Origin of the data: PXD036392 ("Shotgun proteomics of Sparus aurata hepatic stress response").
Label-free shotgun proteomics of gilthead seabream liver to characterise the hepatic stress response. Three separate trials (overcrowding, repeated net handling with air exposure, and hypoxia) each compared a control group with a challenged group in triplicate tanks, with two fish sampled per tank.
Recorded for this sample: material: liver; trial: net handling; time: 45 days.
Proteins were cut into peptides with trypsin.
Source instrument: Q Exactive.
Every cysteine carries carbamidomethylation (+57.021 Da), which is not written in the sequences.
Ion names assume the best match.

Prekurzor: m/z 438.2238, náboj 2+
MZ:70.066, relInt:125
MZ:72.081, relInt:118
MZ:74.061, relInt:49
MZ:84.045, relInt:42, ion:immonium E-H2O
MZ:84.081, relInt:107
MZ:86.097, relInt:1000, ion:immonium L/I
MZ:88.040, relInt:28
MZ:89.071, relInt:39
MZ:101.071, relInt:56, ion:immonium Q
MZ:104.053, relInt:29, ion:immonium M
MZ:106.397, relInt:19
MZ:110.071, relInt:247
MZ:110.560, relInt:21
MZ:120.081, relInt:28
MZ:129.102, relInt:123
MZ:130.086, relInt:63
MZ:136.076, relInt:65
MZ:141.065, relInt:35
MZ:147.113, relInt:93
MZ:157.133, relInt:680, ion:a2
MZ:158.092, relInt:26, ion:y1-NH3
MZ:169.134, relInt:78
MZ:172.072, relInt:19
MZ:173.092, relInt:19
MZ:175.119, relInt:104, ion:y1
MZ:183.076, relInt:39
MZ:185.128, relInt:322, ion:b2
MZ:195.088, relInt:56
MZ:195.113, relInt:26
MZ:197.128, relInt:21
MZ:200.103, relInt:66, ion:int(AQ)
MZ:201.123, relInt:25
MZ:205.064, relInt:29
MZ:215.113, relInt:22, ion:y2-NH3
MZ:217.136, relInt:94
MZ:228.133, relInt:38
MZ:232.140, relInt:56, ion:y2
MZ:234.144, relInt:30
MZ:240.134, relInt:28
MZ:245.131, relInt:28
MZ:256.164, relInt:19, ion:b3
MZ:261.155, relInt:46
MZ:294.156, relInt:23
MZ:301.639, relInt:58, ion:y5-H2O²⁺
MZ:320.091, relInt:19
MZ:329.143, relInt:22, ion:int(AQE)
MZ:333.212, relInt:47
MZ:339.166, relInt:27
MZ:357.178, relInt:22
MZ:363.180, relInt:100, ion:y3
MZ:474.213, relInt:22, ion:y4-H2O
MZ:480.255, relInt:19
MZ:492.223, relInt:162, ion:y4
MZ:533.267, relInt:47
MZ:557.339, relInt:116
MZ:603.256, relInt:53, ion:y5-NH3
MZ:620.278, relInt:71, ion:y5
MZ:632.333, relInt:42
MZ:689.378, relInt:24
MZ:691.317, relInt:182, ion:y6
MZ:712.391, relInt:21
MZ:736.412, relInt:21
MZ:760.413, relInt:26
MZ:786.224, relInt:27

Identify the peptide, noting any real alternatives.
ALAQEMGR 99%